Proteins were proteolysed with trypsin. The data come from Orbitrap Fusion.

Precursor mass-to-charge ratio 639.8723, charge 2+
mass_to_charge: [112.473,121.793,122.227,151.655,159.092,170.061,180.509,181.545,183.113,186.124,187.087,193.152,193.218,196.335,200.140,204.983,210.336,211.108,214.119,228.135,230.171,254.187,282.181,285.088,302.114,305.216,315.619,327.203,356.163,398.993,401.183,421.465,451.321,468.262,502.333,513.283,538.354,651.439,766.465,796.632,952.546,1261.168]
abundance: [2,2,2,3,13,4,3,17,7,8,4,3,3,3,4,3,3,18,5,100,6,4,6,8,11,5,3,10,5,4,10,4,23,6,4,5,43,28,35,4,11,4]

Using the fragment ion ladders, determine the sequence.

Precursor m/z 639.8723, charge 2+, neutral mass 1277.730 Da.

The y-ion series, read from the C-terminus, with a start of 19.018 (water plus a proton):
y1 451.321: +432.303 = K(+304.21)
y2 538.354: +87.033 = S
y3 651.439: +113.085 = L/I
y4 766.465: +115.026 = D
y5 952.546: +186.081 = W
From the last y ion to the intact peptide (MH+): 326.19 = a stretch of undetermined residues

b series from the N-terminal end, starting value H+ (1.007):
b2 228.135: +227.128 = a gap, perhaps A + R, or L/I + N, or Q + V
b3 327.203: +99.068 = V
b4 513.283: +186.080 = W

That gives [227.128 Da]VWDLSK(+304.21); these steps do not settle the rest. Read L as L or I.

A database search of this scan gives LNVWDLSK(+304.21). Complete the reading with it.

227.128 = LN (calculated 227.127)
Whole peptide: calculated 1277.730 Da, measured 1277.730.

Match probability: 99%
Marked peaks: 451.32 y1+, 538.35 y2+, 651.44 y3+, 766.47 y4+, 952.55 y5+, 228.14 b2+, 327.20 b3+, 513.28 b4+, 468.26 y5-NH3++, 211.11 b2-NH3+, 200.14 a2+, 186.12 NV-CO internal, 214.12 NV internal, 302.11 WD internal, 401.18 VWD internal, 159.09 Imm-W, 305.22 tag ion